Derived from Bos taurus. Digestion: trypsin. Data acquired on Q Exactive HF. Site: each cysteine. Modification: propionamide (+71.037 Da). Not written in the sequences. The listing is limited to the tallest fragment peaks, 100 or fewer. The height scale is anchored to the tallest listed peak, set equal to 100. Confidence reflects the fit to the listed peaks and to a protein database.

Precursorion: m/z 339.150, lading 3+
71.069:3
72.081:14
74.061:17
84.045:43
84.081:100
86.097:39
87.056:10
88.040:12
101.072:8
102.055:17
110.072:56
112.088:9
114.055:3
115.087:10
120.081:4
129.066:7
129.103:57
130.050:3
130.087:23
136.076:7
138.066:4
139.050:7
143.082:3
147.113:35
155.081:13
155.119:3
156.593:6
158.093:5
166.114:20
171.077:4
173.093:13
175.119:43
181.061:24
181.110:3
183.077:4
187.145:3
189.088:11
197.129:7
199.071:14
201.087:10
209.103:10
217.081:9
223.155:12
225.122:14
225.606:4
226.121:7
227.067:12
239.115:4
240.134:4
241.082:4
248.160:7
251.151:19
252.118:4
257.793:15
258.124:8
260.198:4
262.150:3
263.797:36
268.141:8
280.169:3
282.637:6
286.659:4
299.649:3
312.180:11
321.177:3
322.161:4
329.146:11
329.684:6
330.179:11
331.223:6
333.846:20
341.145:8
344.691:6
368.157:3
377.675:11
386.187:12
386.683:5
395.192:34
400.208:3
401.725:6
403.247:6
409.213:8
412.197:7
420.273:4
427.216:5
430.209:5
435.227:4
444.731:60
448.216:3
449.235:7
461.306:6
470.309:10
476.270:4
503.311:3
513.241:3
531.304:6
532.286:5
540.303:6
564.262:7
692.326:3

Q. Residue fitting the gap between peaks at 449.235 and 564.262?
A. Spacing 115.027 -> aspartate (D), residue mass 115.027.

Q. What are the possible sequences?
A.
1. [Gln->pyro-Glu]-QDPQDHHR (99%)

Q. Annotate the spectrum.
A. 175.119 y1 | 312.180 y2 | 156.593 y2²⁺ | 449.235 y3 | 225.122 y3²⁺ | 564.262 y4 | 282.637 y4²⁺ | 692.326 y5 | 395.192 y6²⁺ | 263.797 y6³⁺ | 227.067 b2 | 158.093 y1-NH3 | 386.187 y6-H2O²⁺ | 386.683 y6-NH3²⁺ | 84.045 a1 | 199.071 a2 | 341.145 internal-DPQ | 88.040 imm(D) | 101.072 imm(Q) | 110.072 imm(H) | 112.088 imm(R-NH3)